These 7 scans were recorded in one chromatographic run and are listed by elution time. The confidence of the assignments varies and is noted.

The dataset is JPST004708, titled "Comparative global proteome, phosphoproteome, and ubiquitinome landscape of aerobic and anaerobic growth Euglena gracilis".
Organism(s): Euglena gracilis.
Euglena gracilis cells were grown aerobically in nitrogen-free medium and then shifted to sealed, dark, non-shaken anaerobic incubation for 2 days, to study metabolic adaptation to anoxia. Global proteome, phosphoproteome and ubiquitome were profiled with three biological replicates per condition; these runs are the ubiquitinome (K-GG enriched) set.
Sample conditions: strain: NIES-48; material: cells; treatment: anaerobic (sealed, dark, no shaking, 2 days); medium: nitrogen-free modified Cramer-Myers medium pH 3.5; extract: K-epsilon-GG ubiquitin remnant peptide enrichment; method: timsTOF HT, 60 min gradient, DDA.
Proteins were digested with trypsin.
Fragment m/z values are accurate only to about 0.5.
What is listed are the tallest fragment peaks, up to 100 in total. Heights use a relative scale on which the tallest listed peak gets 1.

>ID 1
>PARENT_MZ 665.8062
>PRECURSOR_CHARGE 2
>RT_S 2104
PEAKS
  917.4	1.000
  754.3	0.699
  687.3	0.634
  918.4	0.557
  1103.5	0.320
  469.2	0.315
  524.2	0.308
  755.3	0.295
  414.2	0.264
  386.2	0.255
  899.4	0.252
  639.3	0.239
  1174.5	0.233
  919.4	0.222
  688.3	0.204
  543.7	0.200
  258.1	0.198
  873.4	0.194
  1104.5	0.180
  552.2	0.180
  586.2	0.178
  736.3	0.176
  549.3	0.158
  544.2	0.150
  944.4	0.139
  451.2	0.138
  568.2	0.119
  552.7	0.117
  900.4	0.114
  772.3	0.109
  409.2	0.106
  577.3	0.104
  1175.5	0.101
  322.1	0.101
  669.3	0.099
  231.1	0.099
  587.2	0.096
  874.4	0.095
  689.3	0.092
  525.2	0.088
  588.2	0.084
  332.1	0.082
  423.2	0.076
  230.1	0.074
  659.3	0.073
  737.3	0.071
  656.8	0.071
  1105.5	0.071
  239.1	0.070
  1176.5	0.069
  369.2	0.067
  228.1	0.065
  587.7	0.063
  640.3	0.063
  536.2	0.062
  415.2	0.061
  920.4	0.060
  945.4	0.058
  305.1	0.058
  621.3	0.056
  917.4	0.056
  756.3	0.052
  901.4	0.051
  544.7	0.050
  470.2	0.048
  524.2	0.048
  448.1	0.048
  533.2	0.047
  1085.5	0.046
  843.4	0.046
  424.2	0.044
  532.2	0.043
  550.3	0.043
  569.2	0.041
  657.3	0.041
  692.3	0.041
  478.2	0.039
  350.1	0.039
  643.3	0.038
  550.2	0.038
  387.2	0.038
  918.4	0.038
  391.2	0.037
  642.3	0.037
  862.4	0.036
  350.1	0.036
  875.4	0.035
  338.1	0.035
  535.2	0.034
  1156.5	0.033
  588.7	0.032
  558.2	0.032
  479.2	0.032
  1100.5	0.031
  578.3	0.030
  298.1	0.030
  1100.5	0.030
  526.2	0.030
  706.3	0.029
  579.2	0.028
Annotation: 231.1 y_2 +PD, 332.1 y_3 +T, 469.2 y_4 +H, 568.2 y_5 +V, 639.3 y_6 +A, 754.3 y_7 +D, 917.4 y_8 +Y, 1103.5 y_9 +W, 552.2 y_9++, 1174.5 y_10 +A, 587.7 y_10++, 228.1 b_3 +GVA, 414.2 b_4 +W, 577.3 b_5 +Y, 692.3 b_6 +D, 862.4 b_8 +AV, 1100.5 b_10 +HT, 451.2 y_4-H2O, 621.3 y_6-H2O, 736.3 y_7-H2O, 899.4 y_8-H2O, 1085.5 y_9-H2O, 1156.5 y_10-H2O, 386.2 a_4, 549.3 a_5, 415.2 b_4 13C, 470.2 y_4 13C, 569.2 y_5 13C, 578.3 b_5 13C, 640.3 y_6 13C, 737.3 y_7-H2O 13C, 755.3 y_7 13C, 900.4 y_8-H2O 13C, 1104.5 y_9 13C, 1175.5 y_10 13C
Shortlist:
  GVAWYDAVHTPD (confident)

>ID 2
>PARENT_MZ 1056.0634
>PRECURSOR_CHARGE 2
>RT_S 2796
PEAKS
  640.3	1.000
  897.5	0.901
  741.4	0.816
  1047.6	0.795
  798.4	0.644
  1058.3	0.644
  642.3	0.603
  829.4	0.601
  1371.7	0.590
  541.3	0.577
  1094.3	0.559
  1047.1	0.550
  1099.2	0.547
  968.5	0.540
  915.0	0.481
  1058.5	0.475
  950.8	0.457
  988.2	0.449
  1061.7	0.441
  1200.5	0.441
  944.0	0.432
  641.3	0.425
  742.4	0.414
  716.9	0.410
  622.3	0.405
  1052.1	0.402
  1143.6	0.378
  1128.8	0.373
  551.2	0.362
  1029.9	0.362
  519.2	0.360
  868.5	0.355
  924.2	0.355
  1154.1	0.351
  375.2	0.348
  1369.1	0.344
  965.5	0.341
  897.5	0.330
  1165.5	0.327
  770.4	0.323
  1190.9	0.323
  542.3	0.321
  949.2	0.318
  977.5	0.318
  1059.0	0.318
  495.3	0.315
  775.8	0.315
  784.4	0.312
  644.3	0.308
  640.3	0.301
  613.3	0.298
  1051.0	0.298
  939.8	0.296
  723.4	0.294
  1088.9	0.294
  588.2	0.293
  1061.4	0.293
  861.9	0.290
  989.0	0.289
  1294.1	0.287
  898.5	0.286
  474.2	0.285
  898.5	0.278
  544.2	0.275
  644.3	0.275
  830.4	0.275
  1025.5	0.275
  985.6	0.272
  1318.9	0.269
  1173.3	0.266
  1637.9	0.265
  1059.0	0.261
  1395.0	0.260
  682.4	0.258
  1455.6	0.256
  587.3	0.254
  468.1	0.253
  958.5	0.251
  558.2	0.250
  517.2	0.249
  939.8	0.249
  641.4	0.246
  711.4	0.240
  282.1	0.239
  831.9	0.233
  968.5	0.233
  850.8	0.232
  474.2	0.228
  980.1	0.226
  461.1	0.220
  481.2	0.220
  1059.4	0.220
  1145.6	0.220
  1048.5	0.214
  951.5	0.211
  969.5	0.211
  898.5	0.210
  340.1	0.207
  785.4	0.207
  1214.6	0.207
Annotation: 375.2 y_3 +EAR, 474.2 y_4 +V, 587.3 y_5 +L, 644.3 y_6 +G, 829.4 y_8 +NA, 1143.6 y_10 +WQ, 1214.6 y_11 +A, 541.3 b_6, 640.3 b_7 +V, 741.4 b_8 +T, 798.4 b_9 +G, 897.5 b_10 +V, 968.5 b_11 +A, 1637.9 b_17, 622.3 b_7-H2O, 723.4 b_8-H2O, 770.4 a_9, 1047.1 precursor-H2O++, 641.3 b_7 13C, 742.4 b_8 13C, 830.4 y_8 13C, 969.5 b_11 13C
Shortlist:
  ALVGEAVTGVAWQNAGLVEAR (confident)

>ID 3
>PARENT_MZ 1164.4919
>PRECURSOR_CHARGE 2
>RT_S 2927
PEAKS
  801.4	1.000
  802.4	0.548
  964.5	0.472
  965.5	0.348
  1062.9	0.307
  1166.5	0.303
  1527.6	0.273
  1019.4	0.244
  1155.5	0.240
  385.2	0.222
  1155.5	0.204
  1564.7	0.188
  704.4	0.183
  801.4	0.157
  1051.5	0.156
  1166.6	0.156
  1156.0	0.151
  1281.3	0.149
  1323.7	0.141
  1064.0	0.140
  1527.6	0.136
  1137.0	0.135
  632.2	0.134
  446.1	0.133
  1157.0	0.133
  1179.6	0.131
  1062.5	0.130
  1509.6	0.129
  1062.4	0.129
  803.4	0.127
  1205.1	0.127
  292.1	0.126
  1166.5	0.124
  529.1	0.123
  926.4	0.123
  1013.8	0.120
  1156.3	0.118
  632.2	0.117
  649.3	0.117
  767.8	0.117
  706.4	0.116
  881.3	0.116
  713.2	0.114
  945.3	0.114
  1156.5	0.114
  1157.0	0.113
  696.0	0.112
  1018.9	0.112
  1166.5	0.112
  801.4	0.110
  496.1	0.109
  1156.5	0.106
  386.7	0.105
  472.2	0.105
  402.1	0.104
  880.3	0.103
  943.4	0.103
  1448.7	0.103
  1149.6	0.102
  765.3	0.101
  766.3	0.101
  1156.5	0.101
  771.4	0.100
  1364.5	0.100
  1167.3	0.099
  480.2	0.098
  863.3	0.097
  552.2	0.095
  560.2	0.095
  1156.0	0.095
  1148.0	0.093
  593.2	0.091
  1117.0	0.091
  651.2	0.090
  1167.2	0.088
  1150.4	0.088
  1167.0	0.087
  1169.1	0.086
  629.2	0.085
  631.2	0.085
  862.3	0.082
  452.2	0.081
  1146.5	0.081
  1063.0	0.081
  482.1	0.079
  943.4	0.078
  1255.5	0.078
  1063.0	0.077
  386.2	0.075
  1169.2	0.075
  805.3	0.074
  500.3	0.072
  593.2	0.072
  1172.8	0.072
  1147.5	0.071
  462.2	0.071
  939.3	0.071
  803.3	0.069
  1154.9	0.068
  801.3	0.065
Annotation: 385.2 y_3 +PLR, 500.3 y_4 +D, 704.4 y_6 +GF, 801.4 y_7 +P, 964.5 y_8 +Y, 1051.5 y_9 +S, 1179.6 y_10 +Q, 1448.7 y_13 +GPD, 1018.9 y_18++, 1062.9 y_19++ +S, 292.1 b_3 +GFS, 593.2 b_5 +WN[Deamidated], 765.3 b_7 +GD, 880.3 b_8 +D, 1364.5 b_13, 1527.6 b_14 +Y, 482.1 y_4-H2O, 632.2 b_6-H2O, 862.3 b_8-H2O, 863.3 b_8-NH3, 1509.6 b_14-H2O, 1155.5 precursor-H2O++, 386.2 y_3 13C, 965.5 y_8 13C
Shortlist:
  GFSWN[Deamidated]GDDGPDQSYPGFDPLR (fairly confident)

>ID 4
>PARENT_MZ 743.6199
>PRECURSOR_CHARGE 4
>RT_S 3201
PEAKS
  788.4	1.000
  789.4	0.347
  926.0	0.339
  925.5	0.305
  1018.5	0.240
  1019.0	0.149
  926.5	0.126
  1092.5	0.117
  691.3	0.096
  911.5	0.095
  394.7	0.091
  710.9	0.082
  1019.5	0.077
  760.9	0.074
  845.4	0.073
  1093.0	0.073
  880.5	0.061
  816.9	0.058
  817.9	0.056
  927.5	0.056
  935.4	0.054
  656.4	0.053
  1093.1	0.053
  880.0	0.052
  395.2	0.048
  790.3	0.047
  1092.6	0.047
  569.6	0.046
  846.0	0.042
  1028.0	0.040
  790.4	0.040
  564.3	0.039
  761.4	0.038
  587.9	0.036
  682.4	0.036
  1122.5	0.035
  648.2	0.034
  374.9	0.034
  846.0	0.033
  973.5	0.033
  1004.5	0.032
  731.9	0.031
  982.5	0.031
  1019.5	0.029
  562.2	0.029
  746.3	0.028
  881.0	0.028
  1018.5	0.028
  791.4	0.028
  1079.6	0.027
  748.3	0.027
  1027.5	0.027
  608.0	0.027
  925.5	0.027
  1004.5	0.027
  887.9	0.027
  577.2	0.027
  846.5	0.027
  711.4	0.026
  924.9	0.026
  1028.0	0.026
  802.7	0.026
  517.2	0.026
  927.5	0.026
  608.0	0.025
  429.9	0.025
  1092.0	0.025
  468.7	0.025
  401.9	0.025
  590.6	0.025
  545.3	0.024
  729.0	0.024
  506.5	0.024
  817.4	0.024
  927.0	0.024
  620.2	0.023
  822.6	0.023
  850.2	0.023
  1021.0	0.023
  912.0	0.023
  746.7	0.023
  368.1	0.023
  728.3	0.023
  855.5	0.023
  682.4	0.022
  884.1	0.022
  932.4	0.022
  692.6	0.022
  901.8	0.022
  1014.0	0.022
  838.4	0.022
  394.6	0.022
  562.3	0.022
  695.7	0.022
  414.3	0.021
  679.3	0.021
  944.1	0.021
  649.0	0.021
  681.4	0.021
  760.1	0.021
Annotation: 562.2 y_4, 691.3 y_5 +E, 788.4 y_6 +P, 394.7 y_6++, 935.4 y_7 +F, 710.9 b_13++, 926.0 b_17++, 1018.5 b_18++ +W, 1092.5 b_19++ +F, 789.4 y_6 13C
Shortlist:
  VAQ[Deamidated]VIHGRWAMLGVLGC[Carbamidomethyl]WFPEC[Carbamidomethyl]INR selected as M+1 (fairly confident)

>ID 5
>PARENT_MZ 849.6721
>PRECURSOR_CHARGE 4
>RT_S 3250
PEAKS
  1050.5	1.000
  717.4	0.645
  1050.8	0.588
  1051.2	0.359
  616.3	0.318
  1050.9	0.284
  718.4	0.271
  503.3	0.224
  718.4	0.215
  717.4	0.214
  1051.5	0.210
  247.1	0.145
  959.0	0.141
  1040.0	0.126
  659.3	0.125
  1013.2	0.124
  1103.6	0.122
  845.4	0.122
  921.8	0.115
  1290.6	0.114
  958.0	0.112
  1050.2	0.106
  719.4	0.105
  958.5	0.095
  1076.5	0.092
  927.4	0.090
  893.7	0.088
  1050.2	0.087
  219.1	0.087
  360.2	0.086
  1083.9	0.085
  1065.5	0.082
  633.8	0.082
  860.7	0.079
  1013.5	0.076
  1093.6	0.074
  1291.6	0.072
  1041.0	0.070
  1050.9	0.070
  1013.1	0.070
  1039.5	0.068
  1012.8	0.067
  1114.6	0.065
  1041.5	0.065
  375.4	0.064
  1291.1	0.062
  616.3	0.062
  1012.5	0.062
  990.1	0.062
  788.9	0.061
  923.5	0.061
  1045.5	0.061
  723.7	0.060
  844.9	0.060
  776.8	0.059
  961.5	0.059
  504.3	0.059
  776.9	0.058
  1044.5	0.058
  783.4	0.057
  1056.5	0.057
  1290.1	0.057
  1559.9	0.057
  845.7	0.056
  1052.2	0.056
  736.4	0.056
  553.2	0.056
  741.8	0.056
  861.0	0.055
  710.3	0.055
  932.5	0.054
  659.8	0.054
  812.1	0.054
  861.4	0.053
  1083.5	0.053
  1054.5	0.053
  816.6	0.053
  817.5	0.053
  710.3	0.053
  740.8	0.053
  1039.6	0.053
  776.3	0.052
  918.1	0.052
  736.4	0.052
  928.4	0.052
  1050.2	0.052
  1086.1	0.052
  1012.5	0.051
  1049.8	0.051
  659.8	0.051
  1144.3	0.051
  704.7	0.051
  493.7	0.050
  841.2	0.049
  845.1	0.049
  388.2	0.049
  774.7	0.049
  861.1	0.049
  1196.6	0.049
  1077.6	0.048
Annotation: 388.2 y_3 +QLK, 503.3 y_4 +D, 616.3 y_5 +L, 717.4 y_6 +T, 633.8 y_11++, 1039.5 y_18++, 1103.6 y_19++ +Q, 1050.5 y_28+++, 247.1 b_2 +FV, 360.2 b_3 +L, 1076.5 b_10, 659.3 b_12++ +LQ, 776.3 b_14++ +YA, 1065.5 b_19++, 1093.6 b_20++ +G, 1290.1 b_23++ +YDD, 893.7 b_24+++ +V, 219.1 a_2, 927.4 b_9-H2O or b_25+++, 958.0 y_17++ or b_17++, 504.3 y_4 13C, 1077.6 b_10 13C
Shortlist:
  FVLSSGHGC[Carbamidomethyl]MLQYALLHLTGYDDVTLDQLK selected as M+1 (leaning)

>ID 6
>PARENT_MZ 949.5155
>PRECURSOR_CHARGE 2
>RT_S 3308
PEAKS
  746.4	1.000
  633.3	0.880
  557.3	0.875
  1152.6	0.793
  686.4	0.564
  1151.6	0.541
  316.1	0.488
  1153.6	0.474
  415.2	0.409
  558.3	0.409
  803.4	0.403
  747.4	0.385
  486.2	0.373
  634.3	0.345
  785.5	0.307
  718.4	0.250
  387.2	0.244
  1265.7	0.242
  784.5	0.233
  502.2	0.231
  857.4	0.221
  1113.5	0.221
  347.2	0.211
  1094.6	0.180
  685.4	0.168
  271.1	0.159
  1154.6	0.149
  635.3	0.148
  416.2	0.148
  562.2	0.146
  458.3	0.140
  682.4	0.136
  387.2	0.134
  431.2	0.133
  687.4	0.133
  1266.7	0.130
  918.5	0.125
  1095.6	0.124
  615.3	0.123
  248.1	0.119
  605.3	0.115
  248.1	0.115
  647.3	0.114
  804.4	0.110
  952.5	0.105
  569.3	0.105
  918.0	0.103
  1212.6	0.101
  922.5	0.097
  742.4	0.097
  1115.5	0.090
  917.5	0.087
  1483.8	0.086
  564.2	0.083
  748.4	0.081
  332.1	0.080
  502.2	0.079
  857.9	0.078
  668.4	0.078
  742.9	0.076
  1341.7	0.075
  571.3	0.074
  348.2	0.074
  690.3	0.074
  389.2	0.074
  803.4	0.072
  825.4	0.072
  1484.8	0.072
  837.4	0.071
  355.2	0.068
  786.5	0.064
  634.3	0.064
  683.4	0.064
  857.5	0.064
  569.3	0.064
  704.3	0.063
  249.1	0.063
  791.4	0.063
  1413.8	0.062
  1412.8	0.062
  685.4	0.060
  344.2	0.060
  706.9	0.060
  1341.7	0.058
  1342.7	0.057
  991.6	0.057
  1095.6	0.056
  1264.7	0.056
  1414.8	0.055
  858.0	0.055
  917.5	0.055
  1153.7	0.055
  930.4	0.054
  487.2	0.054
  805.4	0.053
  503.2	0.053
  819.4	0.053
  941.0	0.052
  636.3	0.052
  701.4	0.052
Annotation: 248.1 y_2 +TK, 347.2 y_3 +V, 557.3 y_5 +PL, 686.4 y_6 +Q[Deamidated], 785.5 y_7 +V, 1095.6 y_9 +FY, 1152.6 y_10 +G, 1265.7 y_11 +L, 1412.8 y_12 +M[Oxidation], 706.9 y_12++, 1483.8 y_13 +A, 742.4 y_13++, 857.4 y_15++ +MV, 316.1 b_3 +LAM, 415.2 b_4 +V, 486.2 b_5 +A, 633.3 b_6 +M[Oxidation], 746.4 b_7 +L, 803.4 b_8 +G, 1113.5 b_10 +FY, 1212.6 b_11 +V, 1341.7 b_12 +Q[Deamidated], 668.4 y_6-H2O, 615.3 b_6-H2O, 387.2 a_4, 458.3 a_5, 605.3 a_6, 718.4 a_7, 922.5 a_9, 416.2 b_4 13C, 487.2 b_5 13C, 558.3 y_5 13C, 634.3 b_6 13C, 687.4 y_6 13C, 747.4 b_7 13C, 786.5 y_7 13C, 1153.6 y_10 13C, 1266.7 y_11 13C, 1342.7 b_12 13C, 1413.8 y_12 13C, 1484.8 y_13 13C
Shortlist:
  LAMVAM[Oxidation]LGFYVQ[Deamidated]PLVTK (fairly confident)

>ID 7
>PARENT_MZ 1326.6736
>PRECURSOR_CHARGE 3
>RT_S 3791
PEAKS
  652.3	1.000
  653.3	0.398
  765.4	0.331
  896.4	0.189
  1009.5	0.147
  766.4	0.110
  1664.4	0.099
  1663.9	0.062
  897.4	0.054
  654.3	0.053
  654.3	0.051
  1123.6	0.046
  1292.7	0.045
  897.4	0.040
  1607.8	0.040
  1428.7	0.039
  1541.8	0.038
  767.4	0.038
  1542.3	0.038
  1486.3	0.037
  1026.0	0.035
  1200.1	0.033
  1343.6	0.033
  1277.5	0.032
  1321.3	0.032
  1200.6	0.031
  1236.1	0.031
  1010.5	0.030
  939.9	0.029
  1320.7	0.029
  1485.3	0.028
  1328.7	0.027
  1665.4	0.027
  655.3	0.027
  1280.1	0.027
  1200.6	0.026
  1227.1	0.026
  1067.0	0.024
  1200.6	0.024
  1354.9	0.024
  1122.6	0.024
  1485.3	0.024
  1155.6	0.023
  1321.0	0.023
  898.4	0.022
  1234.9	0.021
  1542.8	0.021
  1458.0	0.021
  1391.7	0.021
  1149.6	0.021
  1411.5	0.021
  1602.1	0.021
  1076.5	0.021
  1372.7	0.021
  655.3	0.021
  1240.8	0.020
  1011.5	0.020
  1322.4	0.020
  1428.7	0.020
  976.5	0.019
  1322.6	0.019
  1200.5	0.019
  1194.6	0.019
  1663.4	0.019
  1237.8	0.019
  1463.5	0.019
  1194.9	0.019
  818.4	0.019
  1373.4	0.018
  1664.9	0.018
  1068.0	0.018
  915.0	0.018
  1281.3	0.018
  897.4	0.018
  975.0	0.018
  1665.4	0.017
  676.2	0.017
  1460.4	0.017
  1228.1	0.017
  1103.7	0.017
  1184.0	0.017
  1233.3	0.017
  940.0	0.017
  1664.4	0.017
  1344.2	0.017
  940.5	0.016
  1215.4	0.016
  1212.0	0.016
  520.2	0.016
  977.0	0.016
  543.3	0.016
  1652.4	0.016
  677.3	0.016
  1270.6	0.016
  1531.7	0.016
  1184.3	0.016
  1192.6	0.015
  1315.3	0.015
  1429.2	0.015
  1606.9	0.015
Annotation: 652.3 y_5, 765.4 y_6 +I, 896.4 y_7 +M, 1009.5 y_8 +L, 1122.6 y_9 +L, 1292.7 y_11 +GL, 939.9 b_21++, 1026.0 b_23++ +AT, 1200.6 b_26++ +TFT, 1236.1 b_27++ +A, 1343.6 b_29++ +SQ, 1428.7 b_31++ +GL, 1485.3 b_32++ +L, 1541.8 b_33++ +L, 1663.9 b_35++ +MI, 653.3 y_5 13C, 766.4 y_6 13C, 897.4 y_7 13C, 1010.5 y_8 13C
Shortlist:
  EMQ[Deamidated]SEAGAAGALHGALAAGAIATTFTASQGLLLMIPNMYK (tentative)
  EMQSEAGAAGALHGALAAGAIATTFTASQ[Deamidated]GLLLMIPNMYK (doubtful)
These differ only in where the modification sits.